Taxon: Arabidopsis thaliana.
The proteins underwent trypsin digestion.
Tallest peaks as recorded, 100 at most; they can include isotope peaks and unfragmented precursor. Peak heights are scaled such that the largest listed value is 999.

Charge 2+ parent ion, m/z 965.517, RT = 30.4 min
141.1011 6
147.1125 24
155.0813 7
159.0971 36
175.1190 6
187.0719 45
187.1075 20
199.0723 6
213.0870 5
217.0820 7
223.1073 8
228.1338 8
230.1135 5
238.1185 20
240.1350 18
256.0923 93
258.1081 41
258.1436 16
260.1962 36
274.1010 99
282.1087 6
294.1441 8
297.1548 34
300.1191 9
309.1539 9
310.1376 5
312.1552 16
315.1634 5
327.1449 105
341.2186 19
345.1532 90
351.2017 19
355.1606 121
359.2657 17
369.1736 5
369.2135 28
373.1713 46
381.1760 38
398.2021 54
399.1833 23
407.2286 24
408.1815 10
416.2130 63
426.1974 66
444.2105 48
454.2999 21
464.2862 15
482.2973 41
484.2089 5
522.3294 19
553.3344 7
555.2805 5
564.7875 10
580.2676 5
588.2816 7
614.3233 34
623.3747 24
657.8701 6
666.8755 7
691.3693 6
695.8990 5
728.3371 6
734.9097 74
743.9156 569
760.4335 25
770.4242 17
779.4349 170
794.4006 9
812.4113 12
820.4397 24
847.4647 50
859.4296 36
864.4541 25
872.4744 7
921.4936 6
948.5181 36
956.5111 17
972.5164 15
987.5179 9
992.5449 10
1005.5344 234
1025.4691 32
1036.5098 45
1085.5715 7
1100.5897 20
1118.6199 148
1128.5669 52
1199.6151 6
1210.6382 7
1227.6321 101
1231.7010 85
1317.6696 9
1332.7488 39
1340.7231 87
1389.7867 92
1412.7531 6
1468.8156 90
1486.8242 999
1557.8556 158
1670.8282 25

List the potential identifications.
GESVAPGTLLGTSHTYVIK
Assignment confidence: very strong

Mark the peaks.
- y1, 147.1125
- internal PG, 155.0813
- b2, 187.0719
- internal SV, 187.1075
- internal ES-H2O, 199.0723
- internal ES, 217.0820
- internal SVA-H2O, 240.1350
- b3-H2O, 256.0923
- internal SVA, 258.1436
- y2, 260.1962
- b3, 274.1010
- b4-H2O, 355.1606
- y3, 359.2657
- internal PGTL, 369.2135
- b4, 373.1713
- a5, 416.2130
- b5-H2O, 426.1974
- b5, 444.2105
- internal PGTLL, 482.2973
- y4, 522.3294
- b7-H2O, 580.2676
- y5, 623.3747
- y12-H2O++, 657.8701
- y12++, 666.8755
- y14-H2O++, 734.9097
- y14++, 743.9156
- y6, 760.4335
- y15-H2O++, 770.4242
- y15++, 779.4349
- b9-H2O, 794.4006
- b9, 812.4113
- y7, 847.4647
- y8, 948.5181
- p-H2O++, 956.5111
- y9-H2O, 987.5179
- y9, 1005.5344
- y10, 1118.6199
- y11, 1231.7010
- y12, 1332.7488
- y14-H2O, 1468.8156
- y14, 1486.8242
- y15, 1557.8556
- b17, 1670.8282

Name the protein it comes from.
Spliceosome associated protein-like (F17L22.120, Q9SVT1), residues 562 to 580; the same sequence is also encoded elsewhere (other genes: 3).

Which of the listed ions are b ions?
b2, b3, b4, b5, b9 and b17.